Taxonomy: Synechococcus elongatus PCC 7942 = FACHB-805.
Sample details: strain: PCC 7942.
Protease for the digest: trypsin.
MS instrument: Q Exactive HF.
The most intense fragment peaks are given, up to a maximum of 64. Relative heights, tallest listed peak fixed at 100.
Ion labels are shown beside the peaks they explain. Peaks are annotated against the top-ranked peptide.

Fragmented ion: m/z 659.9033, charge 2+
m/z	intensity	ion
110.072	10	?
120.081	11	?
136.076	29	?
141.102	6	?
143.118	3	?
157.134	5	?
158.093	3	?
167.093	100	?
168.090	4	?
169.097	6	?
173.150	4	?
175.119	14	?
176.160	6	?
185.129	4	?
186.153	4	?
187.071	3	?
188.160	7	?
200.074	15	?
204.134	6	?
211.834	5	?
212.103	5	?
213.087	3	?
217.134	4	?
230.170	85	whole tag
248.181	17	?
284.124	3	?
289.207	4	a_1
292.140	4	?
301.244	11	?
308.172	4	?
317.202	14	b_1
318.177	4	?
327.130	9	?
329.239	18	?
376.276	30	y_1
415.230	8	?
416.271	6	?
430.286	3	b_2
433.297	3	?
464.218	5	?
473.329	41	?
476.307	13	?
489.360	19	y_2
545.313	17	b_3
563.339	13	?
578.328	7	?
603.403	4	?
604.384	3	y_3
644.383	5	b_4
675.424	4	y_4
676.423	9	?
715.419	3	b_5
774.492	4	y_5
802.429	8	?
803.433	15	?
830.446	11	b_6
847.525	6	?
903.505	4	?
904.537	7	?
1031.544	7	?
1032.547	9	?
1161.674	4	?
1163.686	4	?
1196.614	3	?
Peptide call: (tmt)-SIDVADLK(tmt), firm
Elemental formula: C53[13C]8H105N11[15N]2O18
Calculated mass: 1317.7910 Da
Error: +0.8 ppm
Backbone bonds with an ion: 7 of 7
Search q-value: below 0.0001
Organism: Synechococcus elongatus
Precursor neutral mass: 1317.792 Da
Residues the ladder does not order: none